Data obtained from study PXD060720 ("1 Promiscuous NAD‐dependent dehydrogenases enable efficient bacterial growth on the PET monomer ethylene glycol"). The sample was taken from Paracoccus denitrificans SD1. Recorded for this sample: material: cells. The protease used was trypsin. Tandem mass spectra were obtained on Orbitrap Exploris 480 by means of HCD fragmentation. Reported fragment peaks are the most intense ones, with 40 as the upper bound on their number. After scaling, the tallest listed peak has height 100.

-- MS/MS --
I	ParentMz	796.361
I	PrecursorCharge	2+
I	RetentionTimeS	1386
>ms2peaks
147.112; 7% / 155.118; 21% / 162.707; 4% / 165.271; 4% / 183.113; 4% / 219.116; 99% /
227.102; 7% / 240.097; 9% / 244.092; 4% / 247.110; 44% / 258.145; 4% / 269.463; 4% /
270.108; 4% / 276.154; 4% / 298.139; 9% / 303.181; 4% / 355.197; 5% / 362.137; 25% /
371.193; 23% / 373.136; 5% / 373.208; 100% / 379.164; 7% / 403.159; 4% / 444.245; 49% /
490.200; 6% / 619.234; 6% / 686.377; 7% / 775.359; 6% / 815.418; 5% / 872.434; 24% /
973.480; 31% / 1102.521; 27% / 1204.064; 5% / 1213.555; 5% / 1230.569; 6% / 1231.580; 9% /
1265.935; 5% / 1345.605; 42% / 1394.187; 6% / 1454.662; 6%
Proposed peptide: M(ox)VDQETGEEIAPEK (firm, 99%)
Intensity explained: 81%
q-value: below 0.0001
Protein match: Polyribonucleotide nucleotidyltransferase (pnp, A1B5P9)
Protein's organism: Paracoccus denitrificans
Order taken from the database: M1-V2, E9-I10
Ion assignments:
  147.11 y1
  183.11 b2-CH4SO
  219.12 a2
  227.10 int(PE)
  244.09 int(DQ)
  247.11 b2
  258.15 y2-H2O
  276.15 y2
  298.14 b3-CH4SO
  355.20 y3-H2O
  362.14 b3
  373.14 int(DQE)
  373.21 y3
  444.25 y4
  490.20 b4
  619.23 b5
  686.38 y6
  815.42 y7
  872.43 y8
  973.48 y9
  1102.52 y10
  1213.56 y11-NH3
  1230.57 y11
  1345.61 y12